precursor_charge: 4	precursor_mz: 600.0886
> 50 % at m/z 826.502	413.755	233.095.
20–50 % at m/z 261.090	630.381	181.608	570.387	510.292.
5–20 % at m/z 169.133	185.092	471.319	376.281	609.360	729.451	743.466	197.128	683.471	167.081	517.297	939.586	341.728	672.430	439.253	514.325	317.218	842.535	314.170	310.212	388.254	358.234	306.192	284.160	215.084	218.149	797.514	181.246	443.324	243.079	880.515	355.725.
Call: (+229.16)-QIVLNC(+57.02)GEEPSVVANT(-18.01)VK(+229.16)
Match confidence: probable, 85%
Formula: C99[13C]8H179N25[15N]2O32S; Protein match: Chaperonin GroEL (groEL, P0A6F7); Position in protein: 453-470; Measured neutral mass: 2396.325 Da; Stretches of unproven order: C6-V12, N15-V17
Labelled peaks: 358.234 b1; 376.281 y1; 443.324 a2; 471.319 b2; 570.387 b3; 672.430 y4; 683.471 b4; 743.466 y5; 797.514 b5; 842.535 y6

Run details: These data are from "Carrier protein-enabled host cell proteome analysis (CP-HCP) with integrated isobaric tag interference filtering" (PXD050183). Source organism: Escherichia coli. Sample conditions: strain: DH5-alpha; material: cell lysate digest; medium: LB broth. The enzyme used for digestion was trypsin. The measurements used Orbitrap Fusion as the mass spectrometer and HCD for fragmentation.